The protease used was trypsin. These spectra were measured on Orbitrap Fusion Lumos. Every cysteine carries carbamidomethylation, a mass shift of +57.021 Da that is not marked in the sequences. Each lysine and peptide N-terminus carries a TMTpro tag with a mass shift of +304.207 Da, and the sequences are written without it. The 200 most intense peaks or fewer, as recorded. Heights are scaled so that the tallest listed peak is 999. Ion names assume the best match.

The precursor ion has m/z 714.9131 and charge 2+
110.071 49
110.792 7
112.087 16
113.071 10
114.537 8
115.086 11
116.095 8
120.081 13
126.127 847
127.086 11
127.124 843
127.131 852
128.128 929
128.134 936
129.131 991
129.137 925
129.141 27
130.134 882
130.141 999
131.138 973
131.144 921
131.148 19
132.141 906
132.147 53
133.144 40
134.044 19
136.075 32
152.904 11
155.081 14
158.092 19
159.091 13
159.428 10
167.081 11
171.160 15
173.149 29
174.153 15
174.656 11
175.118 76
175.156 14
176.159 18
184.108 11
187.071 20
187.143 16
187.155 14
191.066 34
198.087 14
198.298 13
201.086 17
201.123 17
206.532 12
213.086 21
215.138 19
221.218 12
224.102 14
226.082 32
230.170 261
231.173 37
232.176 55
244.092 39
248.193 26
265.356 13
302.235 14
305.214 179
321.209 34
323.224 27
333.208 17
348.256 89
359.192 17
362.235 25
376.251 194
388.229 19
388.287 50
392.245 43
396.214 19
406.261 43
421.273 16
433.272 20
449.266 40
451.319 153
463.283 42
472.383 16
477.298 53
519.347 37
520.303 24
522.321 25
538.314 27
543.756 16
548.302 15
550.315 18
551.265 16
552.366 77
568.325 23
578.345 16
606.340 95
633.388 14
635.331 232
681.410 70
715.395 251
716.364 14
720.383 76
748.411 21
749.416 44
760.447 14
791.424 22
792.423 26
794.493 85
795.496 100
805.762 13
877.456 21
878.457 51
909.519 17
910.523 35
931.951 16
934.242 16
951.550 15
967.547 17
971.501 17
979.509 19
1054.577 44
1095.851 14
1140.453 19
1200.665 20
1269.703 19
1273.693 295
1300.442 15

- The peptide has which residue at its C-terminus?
  The residue is lysine (K).

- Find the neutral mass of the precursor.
  1427.812 Da, obtained as 2 × (m/z − 1.00728).

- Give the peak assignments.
  tag reporter	126.127
tag reporter	127.124
tag reporter	127.131
tag reporter	128.128
tag reporter	128.134
tag reporter	129.131
tag reporter	129.137
tag reporter	129.141
tag reporter	130.134
tag reporter	130.141
tag reporter	131.138
tag reporter	131.144
tag reporter	131.148
tag reporter	132.141
tag reporter	132.147
tag reporter	133.144
tag ion	305.214
a1	348.256
b1	376.251
y1	451.319
b2	463.283
b3	520.303
y2	552.366
b4	635.331
y3	681.410
b5	748.411
y4	794.493
b6	877.456
y5	909.519

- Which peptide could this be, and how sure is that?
  ASGN[Deamidated]LETK (90%); or ASGN[Deamidated]IETK (10%)

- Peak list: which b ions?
  b1, b2, b3, b4, b5 and b6.

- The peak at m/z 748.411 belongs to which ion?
  You are looking at b5 at m/z 748.411, which corresponds to the first 5 residues (ASGNL), charge 1+.